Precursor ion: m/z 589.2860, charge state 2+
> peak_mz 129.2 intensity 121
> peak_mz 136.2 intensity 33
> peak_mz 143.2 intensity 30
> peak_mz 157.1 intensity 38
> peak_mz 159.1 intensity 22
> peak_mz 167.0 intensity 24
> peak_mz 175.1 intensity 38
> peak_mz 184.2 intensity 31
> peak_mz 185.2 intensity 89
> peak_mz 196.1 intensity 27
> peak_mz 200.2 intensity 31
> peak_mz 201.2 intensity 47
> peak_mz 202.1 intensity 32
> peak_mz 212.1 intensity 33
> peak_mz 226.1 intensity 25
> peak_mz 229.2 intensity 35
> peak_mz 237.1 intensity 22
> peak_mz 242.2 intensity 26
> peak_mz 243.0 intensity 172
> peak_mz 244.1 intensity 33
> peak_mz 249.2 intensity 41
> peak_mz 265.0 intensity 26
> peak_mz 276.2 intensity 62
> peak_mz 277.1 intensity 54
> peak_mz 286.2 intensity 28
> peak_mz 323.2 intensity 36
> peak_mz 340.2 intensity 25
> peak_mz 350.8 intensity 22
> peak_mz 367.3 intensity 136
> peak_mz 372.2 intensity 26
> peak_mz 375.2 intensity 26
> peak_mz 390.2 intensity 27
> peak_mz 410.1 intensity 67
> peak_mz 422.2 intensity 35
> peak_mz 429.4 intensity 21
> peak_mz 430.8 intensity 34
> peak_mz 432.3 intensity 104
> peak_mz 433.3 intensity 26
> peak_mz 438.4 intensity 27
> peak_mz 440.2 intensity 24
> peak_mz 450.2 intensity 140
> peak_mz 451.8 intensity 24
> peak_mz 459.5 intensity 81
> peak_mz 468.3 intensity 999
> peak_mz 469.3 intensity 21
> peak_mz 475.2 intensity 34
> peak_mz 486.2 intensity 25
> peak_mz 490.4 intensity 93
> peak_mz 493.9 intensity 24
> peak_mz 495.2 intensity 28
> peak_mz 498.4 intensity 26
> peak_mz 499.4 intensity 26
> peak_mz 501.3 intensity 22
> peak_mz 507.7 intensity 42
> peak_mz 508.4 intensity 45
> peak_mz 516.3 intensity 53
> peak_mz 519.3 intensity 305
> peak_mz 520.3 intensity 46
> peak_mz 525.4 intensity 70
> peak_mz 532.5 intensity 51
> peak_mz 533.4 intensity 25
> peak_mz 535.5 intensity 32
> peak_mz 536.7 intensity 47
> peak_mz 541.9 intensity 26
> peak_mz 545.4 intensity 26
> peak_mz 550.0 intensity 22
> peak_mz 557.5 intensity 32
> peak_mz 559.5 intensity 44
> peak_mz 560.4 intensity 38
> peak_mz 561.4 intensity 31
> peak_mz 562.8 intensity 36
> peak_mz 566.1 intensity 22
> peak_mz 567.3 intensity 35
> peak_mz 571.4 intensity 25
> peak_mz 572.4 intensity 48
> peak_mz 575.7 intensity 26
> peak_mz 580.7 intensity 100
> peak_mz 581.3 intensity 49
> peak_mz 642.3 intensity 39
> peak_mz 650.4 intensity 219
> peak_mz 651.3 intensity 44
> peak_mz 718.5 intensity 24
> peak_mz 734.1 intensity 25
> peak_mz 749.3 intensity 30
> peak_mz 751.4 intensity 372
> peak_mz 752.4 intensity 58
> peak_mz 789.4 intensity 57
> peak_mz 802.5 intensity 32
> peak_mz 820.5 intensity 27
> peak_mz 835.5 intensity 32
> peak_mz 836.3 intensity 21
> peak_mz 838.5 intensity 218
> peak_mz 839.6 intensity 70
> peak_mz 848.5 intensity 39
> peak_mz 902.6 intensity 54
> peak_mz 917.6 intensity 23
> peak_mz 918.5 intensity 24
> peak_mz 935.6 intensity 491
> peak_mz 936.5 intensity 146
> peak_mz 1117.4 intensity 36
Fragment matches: 175.1 (y1) | 276.2 (y2) | 432.3 (y4) | 519.3 (y5) | 650.4 (y6) | 751.4 (y7) | 838.5 (y8) | 935.6 (y9) | 468.3 (y9++) | 129.2 (b2) | 243.0 (b3) | 340.2 (b4) | 157.1 (y1-H2O) | 501.3 (y5-H2O) | 367.3 (y7-H2O++) | 820.5 (y8-H2O) | 459.5 (y9-H2O++) | 226.1 (b3-NH3) | 323.2 (b4-NH3) | 410.1 (b5-NH3) | 642.3 (b7-NH3) | 433.3 (y4 13C) | 520.3 (y5 13C) | 651.3 (y6 13C) | 752.4 (y7 13C) | 839.6 (y8 13C) | 936.5 (y9 13C)
Putative peptide: AGNPSTMSGVTR
Confidence in the match: 0.99
Other contenders: none
Molecular formula: C46H80N16O18S
Theoretical neutral mass: 1176.5557 Da
Backbone bonds with an ion: 9 of 11
Organism: Methylorubrum extorquens

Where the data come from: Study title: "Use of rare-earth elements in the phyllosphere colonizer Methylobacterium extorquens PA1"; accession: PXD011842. The biological material was derived from Methylorubrum extorquens PA1. Sample conditions: strain: PA1; material: bacterial cells. Protein digestion was performed with trypsin. The measurements used Orbitrap Fusion as the mass spectrometer and HCD for fragmentation. The fragment scans are low resolution (about ±0.5 m/z).